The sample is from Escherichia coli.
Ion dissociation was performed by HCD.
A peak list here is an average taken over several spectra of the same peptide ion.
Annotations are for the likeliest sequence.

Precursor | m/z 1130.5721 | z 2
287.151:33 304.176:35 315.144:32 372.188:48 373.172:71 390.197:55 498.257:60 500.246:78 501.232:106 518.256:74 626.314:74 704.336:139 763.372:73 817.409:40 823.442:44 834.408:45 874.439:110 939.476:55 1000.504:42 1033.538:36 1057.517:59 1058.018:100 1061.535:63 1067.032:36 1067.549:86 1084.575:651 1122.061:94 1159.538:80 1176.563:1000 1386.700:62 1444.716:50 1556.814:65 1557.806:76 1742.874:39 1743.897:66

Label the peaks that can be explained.
y3 +QDK 390.197
y4 +Q 518.256
y5 +W 704.336
y7 +GL 874.439
y9 +PL 1084.575
b2 +FR 304.176
b4 +GH 498.257
b5 +Q 626.314
b6 +H 763.372
b7 +A 834.408
b9 +NL 1061.535
b10 +D 1176.563
b12 +PL 1386.700
b14 +GL 1556.814
b15 +W 1742.874
b18(2+) +QQD 1057.517
y3-18 372.188
y3-17 373.172
y4-18 500.246
y4-17 501.232
y9-17 1067.549
b2-17 287.151
b10-17 1159.538
a9 1033.538
precursor-17(2+) 1122.061
int(WQ) 315.144
b18(2+) M+1 1058.018
b14 M+1 1557.806
b15 M+1 1743.897

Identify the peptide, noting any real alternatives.
FRGHQHANLDPLGLWQQDK
Chance of being right: 0.99
Alternatives: n/a

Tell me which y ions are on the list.
y3, y4, y5, y7 and y9.

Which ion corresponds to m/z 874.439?
m/z 874.439, ion y7, the last 7 residues (GLWQQDK), charge 1+.